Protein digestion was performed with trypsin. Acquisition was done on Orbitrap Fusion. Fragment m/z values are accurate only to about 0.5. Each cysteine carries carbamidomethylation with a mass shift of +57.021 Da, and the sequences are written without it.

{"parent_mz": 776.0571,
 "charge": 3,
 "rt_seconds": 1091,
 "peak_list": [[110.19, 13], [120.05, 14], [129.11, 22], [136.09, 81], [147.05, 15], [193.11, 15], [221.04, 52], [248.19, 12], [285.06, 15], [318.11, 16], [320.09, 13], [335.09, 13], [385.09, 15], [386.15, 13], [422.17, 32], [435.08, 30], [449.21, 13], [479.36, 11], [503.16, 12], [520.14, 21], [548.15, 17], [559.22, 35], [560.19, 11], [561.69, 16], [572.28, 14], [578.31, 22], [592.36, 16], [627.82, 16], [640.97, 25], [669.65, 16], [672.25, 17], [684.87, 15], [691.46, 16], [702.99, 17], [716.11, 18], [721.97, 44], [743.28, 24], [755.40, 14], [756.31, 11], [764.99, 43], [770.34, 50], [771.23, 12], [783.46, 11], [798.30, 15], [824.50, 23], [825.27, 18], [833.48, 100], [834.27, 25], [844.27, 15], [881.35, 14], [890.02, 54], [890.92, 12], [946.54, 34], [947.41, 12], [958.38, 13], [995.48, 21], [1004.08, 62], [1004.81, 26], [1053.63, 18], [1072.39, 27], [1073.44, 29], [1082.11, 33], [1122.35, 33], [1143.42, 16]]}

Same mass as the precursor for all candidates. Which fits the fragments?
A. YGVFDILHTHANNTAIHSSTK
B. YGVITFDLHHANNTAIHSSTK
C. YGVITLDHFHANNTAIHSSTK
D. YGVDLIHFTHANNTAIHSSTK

D = YGVDLIHFTHANNTAIHSSTK. How many b and y ions match? 23 for A, 23 for B, 23 for C and 30 for D.

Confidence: confident, 99%
Explained peaks: {"imm(F)": 120.05, "imm(Y)": 136.09, "y1": 147.05, "a2": 193.11, "b2": 221.04, "y2": 248.19, "y3-NH3": 318.11, "b3": 320.09, "y3": 335.09, "y4": 422.17, "b4": 435.08, "b5": 548.15, "y5": 559.22, "y5+i": 560.19, "y11²⁺": 572.28, "b10²⁺": 592.36, "b11²⁺": 627.82, "y12²⁺": 640.97, "y6": 672.25, "b12²⁺": 684.87, "y13²⁺": 691.46, "y20³⁺": 721.97, "y7": 743.28, "y14²⁺": 764.99, "b14-H2O²⁺": 783.46, "b7": 798.30, "y15-H2O²⁺": 824.50, "y15²⁺": 833.48, "y8": 844.27, "y16²⁺": 890.02, "y17²⁺": 946.54, "y9": 958.38, "y18²⁺": 1004.08, "y19²⁺": 1053.63, "y10": 1072.39, "y20²⁺": 1082.11, "y11": 1143.42}